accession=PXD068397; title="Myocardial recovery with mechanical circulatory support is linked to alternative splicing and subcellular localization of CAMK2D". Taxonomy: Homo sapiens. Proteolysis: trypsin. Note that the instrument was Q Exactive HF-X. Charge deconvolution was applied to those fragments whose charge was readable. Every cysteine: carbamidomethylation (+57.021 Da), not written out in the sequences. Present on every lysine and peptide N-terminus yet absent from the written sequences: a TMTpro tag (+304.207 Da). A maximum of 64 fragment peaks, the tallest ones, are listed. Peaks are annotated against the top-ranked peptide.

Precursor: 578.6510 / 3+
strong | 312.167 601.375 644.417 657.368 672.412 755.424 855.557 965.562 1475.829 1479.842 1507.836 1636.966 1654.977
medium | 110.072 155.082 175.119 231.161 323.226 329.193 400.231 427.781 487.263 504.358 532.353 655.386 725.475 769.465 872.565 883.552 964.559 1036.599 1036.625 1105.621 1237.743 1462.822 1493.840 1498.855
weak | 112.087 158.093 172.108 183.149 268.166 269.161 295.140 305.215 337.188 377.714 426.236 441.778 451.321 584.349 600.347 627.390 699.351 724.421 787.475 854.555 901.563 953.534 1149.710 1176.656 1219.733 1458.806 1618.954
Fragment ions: y1 +R = 175.119, y3 +PG = 329.193, y4 +A = 400.231, y5 +S = 487.263, y6 +L = 600.347, y7 +G = 657.368, y8²⁺ +P = 377.714, y10 +PL = 964.559, b1²⁺ +R = 231.161, b2 +A = 532.353, b3 +S(+79.97) = 699.351, y1-NH3 = 158.093, y3-NH3 = 312.167, b3-H3PO4 = 601.375, b4-H3PO4 = 672.412, b5-H3PO4 = 769.465, b6-H3PO4²⁺ = 441.778, b8-H3PO4 = 1036.625, b9-H3PO4 = 1149.710, a2 = 504.358, internal LPG = 268.166, internal PGLSA = 426.236, immonium R-NH3 = 112.087, whole tag = 305.215
Shortlist:
* RAS(+79.97)APLPGLSAPGR 98%
Modifications: phosphorylation on S3
Elemental formula: C66[13C]7H126N21[15N]2O23P
Explained intensity: 37%
Bonds covered: 11 of 13
Protein: Heat shock protein beta-6 (HSPB6, O14558)
Position in protein: 14-27
Observed mass: 1732.931 Da